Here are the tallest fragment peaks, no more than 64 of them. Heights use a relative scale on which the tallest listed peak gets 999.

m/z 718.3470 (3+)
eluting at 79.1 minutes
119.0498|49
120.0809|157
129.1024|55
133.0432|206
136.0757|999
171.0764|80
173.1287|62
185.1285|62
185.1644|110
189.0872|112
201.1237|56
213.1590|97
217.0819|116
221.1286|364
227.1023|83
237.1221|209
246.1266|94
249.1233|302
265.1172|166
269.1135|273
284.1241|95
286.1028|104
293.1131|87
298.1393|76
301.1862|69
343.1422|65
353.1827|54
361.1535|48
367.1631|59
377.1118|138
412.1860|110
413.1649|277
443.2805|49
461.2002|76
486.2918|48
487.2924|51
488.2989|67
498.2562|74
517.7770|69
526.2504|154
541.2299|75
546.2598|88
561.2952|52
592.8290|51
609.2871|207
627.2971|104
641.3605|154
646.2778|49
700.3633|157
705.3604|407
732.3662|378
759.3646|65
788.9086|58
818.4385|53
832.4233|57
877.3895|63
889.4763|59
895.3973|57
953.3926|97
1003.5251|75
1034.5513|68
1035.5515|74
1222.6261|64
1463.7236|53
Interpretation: TDC(cam)LSLPSFENAIPM(ox)GEKK
Posterior probability: 99%
Runners-up: n/a
PTMs: carbamidomethylation on C3 and oxidation on M15 | Explained intensity: 31% | Backbone bonds with an ion: 9 of 18 | Protein match: Complement factor H (CFH, P08603) | Organism: Homo sapiens | Precursor neutral mass: 2152.019 Da
Interpreted peaks: 120.0809 = imm F; 129.1024 = y1-H2O; 133.0432 = imm C(cam); 189.0872 = a2; 217.0819 = b2; 343.1422 = C(cam)LS-H2O internal; 353.1827 = y6(2+); 361.1535 = C(cam)LS internal; 377.1118 = b3; 461.2002 = PSFE internal; 641.3605 = y6-CH4SO; 700.3633 = y13-CH4SO(2+); 705.3604 = y6; 732.3662 = y13(2+); 788.9086 = y14(2+); 818.4385 = y7; 832.4233 = y15(2+); 889.4763 = y8; 1003.5251 = y9; 1463.7236 = y13

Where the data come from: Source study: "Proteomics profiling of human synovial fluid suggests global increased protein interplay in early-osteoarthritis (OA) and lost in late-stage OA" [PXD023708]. Sampled organism(s): Homo sapiens. Sample details: material: synovial fluid; clinical group: knee osteoarthritis. Cleavage enzyme: trypsin. The fragmentation method was HCD, and the measurements were made on Q Exactive HF-X.